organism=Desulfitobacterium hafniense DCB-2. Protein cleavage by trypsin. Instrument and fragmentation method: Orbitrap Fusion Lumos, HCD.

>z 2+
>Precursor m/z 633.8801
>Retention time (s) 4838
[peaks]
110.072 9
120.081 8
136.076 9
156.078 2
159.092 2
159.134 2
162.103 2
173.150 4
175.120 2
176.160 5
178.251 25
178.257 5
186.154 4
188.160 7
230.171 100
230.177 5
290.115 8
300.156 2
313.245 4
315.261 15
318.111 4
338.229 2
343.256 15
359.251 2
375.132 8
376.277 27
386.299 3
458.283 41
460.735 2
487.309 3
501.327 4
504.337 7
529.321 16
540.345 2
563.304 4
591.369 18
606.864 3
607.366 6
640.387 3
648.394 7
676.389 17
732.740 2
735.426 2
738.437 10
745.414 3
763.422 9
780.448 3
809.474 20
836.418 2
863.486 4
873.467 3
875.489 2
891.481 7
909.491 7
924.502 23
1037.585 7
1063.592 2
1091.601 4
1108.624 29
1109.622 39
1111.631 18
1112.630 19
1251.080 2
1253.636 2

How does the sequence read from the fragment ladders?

The 2+ precursor ion, m/z 633.8801, has neutral mass 1265.746 Da.

Series: y; read from: C-terminus; start: water plus a proton (19.018):
y1 376.277: +357.259 = K(+229.16)
y2 504.337: +128.060 = Q
y3 591.369: +87.032 = S
y4 738.437: +147.068 = F
y5 809.474: +71.037 = A
y6 924.502: +115.028 = D
What is left from the last y ion to MH+: 342.25 = L/I with the terminal +229.16

Here is the b series, read from the N-terminus and starting from a proton (1.007):
b1 343.256: +342.249 = L/I with the terminal +229.16
b2 458.283: +115.027 = D
b3 529.321: +71.038 = A
b4 676.389: +147.068 = F
b5 763.422: +87.033 = S
b6 891.481: +128.059 = Q
Difference between MH+ less water and the last b ion: 357.26 = K(+229.16)

[+229.1629]-IDAFSQK[+229.1629], calculated mass 1265.739 Da, is the peptide that was matched. The steps do not tell L from I, so the letters chosen there are not shown by the ladders.

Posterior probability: 99%
Fragment ions: y1 (376.277), y2 (504.337), y3 (591.369), y4 (738.437), y5 (809.474), y6 (924.502), b1 (343.256), b2 (458.283), b3 (529.321), b4 (676.389), b5 (763.422), b6 (891.481), y1-NH3 (359.251), y2-NH3 (487.309), b5-H2O (745.414), b6-H2O (873.467), a1 (315.261), a3 (501.327), a4 (648.394), a5 (735.426), a6 (863.486), Imm-F (120.081), cleaved tag (230.171)